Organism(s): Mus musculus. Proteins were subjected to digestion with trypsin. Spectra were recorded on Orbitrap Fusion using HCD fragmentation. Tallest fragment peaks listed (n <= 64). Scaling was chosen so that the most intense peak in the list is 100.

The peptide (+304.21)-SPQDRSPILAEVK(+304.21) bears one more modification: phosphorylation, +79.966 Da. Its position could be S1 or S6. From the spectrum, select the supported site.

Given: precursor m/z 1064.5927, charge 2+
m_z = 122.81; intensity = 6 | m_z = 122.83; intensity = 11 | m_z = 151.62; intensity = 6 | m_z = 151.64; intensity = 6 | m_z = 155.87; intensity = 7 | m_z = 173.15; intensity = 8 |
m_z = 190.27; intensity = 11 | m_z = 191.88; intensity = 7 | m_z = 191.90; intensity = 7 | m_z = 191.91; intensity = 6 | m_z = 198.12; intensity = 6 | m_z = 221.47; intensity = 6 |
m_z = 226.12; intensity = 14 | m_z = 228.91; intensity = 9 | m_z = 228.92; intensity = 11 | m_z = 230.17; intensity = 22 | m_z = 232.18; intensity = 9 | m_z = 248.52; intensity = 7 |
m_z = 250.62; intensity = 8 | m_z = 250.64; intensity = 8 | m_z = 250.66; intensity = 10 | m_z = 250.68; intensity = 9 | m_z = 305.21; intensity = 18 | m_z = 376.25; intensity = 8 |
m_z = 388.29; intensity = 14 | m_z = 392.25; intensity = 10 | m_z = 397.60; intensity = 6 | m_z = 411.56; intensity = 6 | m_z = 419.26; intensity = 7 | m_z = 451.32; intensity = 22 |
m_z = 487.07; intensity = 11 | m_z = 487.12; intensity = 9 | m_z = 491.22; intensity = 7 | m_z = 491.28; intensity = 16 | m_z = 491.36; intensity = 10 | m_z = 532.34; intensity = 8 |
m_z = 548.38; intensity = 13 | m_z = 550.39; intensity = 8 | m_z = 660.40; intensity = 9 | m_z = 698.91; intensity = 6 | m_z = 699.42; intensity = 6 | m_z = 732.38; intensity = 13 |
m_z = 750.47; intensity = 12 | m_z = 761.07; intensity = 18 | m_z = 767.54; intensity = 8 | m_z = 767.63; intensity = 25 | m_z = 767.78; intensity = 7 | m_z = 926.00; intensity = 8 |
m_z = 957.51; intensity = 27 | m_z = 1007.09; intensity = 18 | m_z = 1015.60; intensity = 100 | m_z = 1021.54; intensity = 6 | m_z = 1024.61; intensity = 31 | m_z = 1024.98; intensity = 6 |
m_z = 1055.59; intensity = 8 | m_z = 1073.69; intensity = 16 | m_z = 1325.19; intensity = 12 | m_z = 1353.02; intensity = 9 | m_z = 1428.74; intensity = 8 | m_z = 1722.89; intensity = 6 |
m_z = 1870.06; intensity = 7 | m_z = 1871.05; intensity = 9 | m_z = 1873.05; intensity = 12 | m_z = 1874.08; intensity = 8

When tested against b1 at 392.25, y9(2+) at 698.91 and b4 at 732.38, the placement at S6 holds and the placement at S1 does not. site: S6 | peptide: (+304.21)-SPQDRS(+79.97)PILAEVK(+304.21).

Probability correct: 99%
Peak labels: intact tag = 305.21, b1 = 392.25, y1 = 451.32, y2 = 550.39, y9(2+) = 698.91, b4 = 732.38, y4 = 750.47, b6-H3PO4 = 957.51, precursor-H3PO4(2+) = 1015.60, precursor-H2O(2+) = 1055.59, y7 = 1073.69